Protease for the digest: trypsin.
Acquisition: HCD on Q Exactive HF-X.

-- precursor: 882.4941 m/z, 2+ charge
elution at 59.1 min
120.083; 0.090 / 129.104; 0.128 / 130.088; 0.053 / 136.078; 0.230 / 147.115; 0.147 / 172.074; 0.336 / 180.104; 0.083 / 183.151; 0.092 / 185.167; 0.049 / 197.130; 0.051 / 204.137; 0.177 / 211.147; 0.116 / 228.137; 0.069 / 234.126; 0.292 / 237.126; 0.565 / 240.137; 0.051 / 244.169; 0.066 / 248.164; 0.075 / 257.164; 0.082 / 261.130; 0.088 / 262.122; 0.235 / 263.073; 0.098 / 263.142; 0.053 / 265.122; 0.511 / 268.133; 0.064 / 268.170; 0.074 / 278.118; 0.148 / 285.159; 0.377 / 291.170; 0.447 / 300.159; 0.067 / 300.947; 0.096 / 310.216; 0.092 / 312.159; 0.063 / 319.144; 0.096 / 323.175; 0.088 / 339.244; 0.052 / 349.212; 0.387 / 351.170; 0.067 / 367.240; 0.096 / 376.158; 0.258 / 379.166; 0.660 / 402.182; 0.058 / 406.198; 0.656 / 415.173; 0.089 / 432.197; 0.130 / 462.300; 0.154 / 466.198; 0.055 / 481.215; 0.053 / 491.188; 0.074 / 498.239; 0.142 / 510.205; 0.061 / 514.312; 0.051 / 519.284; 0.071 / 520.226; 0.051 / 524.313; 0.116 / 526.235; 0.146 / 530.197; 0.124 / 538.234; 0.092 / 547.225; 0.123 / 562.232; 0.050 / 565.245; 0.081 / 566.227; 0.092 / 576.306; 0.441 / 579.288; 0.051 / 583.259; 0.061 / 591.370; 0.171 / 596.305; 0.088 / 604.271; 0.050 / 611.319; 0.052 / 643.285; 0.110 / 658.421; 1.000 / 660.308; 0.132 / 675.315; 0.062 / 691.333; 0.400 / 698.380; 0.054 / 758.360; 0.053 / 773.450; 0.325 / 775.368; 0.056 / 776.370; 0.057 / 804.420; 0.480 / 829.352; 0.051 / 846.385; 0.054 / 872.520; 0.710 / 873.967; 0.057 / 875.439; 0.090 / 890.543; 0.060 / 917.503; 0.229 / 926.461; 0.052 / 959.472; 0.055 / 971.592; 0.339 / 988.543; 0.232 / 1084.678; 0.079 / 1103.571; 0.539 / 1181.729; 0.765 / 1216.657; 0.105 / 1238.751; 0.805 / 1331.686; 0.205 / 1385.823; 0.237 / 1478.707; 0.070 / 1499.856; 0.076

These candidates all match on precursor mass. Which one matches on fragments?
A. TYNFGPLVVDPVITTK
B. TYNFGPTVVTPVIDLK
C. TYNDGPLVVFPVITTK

Answer: A
Count the b and y ions that match: 18 for A, 11 for B and 10 for C.

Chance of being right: 0.99
Peaks accounted for: 120.083 is Imm-F; 129.104 is y1-H2O+; 130.088 is y1-NH3+; 136.078 is Imm-Y; 147.115 is y1+; 183.151 is int. PL-CO; 197.130 is int. PV; 211.147 is int. PL; 234.126 is int. NF-CO; 237.126 is a2+; 248.164 is y2+; 262.122 is int. NF; 265.122 is b2+; 268.170 is int. GPL; 278.118 is int. YN; 310.216 is int. PLV; 312.159 is int. VDP; 319.144 is int. NFG; 349.212 is y3+; 351.170 is a3+; 367.240 is int. GPLV; 379.166 is b3+; 462.300 is y4+; 498.239 is a4+; 524.313 is int. PLVVD; 526.235 is b4+; 565.245 is b5-H2O+; 566.227 is b5-NH3+; 583.259 is b5+; 591.370 is y11++; 658.421 is y6+; 773.450 is y7+; 776.370 is b7-NH3+; 872.520 is y8+; 875.439 is b8-NH3+; 971.592 is y9+; 1084.678 is y10+; 1181.729 is y11+; 1238.751 is y12+; 1385.823 is y13+; 1499.856 is y14+